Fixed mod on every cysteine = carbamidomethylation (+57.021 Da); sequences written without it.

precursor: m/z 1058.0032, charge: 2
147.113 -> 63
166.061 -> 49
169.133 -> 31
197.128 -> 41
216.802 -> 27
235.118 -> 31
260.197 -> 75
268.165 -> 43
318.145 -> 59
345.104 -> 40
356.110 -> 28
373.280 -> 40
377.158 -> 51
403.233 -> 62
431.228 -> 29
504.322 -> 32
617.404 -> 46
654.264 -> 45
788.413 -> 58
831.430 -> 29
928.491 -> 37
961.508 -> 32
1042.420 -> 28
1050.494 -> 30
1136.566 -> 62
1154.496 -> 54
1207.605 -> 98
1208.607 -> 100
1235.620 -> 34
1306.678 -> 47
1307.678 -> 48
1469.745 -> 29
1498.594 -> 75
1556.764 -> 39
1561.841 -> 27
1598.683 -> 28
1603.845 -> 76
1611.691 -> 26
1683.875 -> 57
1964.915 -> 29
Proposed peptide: [Formyl]-HPNYNSWNIDNDIMLIK 0.80
Neutral mass: 2113.992 Da
Peak identities: 147.113 -> y1, 166.061 -> b1, 235.118 -> a2, 260.197 -> y2, 345.104 -> internal-DND, 373.280 -> y3, 377.158 -> b3, 504.322 -> y4, 617.404 -> y5, 654.264 -> b5, 961.508 -> y8, 1154.496 -> b9, 1498.594 -> b12, 1611.691 -> b13

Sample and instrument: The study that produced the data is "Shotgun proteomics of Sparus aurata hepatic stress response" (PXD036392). Sample from Sparus aurata. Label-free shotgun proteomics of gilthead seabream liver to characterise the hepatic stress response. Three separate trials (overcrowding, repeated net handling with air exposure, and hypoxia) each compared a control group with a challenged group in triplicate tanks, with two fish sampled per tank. Cleavage enzyme: trypsin. The measurements were made on Q Exactive.